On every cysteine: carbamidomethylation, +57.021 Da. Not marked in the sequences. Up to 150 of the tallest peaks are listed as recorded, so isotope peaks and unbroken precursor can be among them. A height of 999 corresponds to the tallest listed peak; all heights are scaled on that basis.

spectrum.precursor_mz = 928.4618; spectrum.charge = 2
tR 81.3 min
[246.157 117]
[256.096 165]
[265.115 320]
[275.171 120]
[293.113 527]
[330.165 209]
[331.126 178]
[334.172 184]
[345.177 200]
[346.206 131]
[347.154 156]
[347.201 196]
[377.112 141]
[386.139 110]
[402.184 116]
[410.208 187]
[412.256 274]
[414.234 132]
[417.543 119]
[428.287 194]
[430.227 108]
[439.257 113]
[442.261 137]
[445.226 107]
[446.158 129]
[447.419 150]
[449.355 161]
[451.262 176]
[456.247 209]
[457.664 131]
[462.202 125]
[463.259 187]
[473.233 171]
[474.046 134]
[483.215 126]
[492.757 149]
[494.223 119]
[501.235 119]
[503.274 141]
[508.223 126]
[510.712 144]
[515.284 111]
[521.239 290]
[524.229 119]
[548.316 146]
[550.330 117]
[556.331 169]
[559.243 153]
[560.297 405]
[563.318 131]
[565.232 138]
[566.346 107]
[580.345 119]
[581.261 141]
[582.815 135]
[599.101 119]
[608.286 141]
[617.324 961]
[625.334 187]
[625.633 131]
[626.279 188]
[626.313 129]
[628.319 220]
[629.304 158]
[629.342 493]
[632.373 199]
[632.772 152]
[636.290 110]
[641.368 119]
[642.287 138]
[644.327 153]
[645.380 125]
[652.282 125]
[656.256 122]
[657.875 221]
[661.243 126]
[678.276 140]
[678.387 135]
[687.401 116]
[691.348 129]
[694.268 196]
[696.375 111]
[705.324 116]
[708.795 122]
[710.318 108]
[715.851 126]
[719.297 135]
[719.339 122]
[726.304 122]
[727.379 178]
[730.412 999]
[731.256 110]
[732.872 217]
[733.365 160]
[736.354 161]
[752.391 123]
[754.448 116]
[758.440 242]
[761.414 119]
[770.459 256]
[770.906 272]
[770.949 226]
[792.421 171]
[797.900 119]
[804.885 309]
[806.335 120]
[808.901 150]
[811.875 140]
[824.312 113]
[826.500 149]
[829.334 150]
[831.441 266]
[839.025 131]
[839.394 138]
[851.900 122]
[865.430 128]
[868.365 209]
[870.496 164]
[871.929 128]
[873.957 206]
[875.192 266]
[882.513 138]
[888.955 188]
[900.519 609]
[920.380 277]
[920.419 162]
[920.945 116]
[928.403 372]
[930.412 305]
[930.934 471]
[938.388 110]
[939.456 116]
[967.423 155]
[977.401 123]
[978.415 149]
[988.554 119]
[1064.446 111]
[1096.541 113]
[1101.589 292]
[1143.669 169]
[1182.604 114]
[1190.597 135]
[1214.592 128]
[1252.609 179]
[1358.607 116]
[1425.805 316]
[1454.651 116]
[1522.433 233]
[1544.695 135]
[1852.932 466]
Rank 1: EYVFSENSGILGDVAAGK
How sure: 0.99
Other contenders: none
Modified residues: none
Formula: C82H126N20O29
Backbone bonds with an ion: 10 of 17
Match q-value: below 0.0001
Precursor neutral mass: 1854.909 Da
Ion assignments:
m/z 265.115: a2
m/z 275.171: y3
m/z 293.113: b2
m/z 331.126: internal SEN
m/z 346.206: y4
m/z 410.208: internal YVF
m/z 521.239: b4-H2O
m/z 560.297: y6
m/z 617.324: y7
m/z 626.279: b5
m/z 730.412: y8
m/z 732.872: y15^2
m/z 882.513: y10-H2O
m/z 900.519: y10
m/z 938.388: b8-H2O
m/z 1101.589: y12

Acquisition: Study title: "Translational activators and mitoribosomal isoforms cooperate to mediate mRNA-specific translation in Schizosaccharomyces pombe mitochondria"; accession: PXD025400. Source species: Schizosaccharomyces pombe 927. The sample was digested using trypsin. Analysis was carried out on timsTOF Pro.